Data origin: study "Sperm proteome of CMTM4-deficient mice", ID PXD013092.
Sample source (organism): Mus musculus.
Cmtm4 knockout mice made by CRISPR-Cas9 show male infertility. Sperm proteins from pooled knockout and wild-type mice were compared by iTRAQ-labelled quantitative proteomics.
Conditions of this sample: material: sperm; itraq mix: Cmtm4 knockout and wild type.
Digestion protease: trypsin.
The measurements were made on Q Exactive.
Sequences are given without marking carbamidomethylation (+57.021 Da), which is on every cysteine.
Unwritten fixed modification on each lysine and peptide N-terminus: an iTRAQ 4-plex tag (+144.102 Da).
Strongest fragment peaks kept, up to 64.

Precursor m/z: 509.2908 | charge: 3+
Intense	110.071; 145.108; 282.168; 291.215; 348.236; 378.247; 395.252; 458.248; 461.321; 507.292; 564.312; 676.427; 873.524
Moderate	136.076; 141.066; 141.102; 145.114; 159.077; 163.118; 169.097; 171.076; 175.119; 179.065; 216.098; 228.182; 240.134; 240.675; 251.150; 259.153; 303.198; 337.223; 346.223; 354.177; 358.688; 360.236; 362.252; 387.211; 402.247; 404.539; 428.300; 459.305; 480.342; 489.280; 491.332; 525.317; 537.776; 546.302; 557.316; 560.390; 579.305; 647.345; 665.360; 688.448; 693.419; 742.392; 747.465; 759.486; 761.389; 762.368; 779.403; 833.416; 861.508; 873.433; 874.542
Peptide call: HLIPAANTGESK (very high, 99%)
Modifications: only the fixed ones
Molecular formula: C61[13C]6H112N18[15N]2O20
Monoisotopic mass: 1524.8504 Da
Backbone bonds with an ion: 10 of 11
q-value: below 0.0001
Source protein: 14-3-3 protein epsilon (Ywhae, P62259)
Residues whose order the peaks leave open: I3-P4
Assigned peaks: 110.071 is immonium H | 141.066 is TG-H2O internal | 141.102 is PA-CO internal | 145.108 is whole tag | 159.077 is TG internal | 169.097 is PA internal | 216.098 is NT internal | 240.134 is PAA internal | 282.168 is b1 | 291.215 is y1 | 303.198 is b4^2+ | 354.177 is PAAN internal | 360.236 is y2-H2O | 378.247 is y2 | 395.252 is b2 | 480.342 is a3 | 489.280 is y3-H2O | 507.292 is y3 | 546.302 is y4-H2O | 564.312 is y4 | 647.345 is y5-H2O | 665.360 is y5 | 676.427 is b5 | 747.465 is b6 | 761.389 is y6-H2O | 779.403 is y6 | 833.416 is y7-NH3 | 861.508 is b7